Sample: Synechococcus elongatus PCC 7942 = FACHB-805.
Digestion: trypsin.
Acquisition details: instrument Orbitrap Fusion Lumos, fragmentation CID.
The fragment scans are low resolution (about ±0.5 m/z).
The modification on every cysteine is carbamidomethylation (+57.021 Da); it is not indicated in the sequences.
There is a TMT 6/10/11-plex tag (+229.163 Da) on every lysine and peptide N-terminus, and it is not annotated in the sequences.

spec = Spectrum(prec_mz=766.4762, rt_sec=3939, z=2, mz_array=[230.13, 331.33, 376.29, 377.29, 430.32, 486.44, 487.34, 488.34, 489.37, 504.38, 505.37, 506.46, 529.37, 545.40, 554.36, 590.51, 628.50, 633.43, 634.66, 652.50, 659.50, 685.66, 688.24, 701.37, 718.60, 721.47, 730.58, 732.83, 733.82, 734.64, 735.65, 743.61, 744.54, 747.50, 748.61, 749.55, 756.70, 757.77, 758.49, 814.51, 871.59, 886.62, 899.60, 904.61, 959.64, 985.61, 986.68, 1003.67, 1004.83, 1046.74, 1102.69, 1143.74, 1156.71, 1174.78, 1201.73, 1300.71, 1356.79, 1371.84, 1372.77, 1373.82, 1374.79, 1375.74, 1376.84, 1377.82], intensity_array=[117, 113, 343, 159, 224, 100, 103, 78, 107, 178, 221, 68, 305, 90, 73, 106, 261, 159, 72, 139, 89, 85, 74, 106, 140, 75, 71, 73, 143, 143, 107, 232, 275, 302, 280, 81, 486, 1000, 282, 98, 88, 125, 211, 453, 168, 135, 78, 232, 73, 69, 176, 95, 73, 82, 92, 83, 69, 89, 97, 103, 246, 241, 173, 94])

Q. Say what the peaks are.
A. 331.33 = b(1), 376.29 = y(1), 430.32 = b(2), 489.37 = y(2), 529.37 = b(3), 590.51 = y(3), 628.50 = b(4), 718.60 = y(4), 757.77 = precursor-H2O^2, 814.51 = b(6), 904.61 = y(6), 985.61 = y(7)-H2O, 1003.67 = y(7), 1004.83 = y(7) 13C, 1102.69 = y(8), 1156.71 = b(9), 1201.73 = y(9)

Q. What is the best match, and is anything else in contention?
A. TVVVGEQTLK
Chance of being right: 99%

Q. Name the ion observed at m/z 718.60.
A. m/z 718.60 is labelled y(4), which refers to the last 4 residues (QTLK), charge 1+.

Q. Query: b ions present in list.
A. b1, b2, b3, b4, b6 and b9.

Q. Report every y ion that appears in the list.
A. y1, y2, y3, y4, y6, y7, y8 and y9.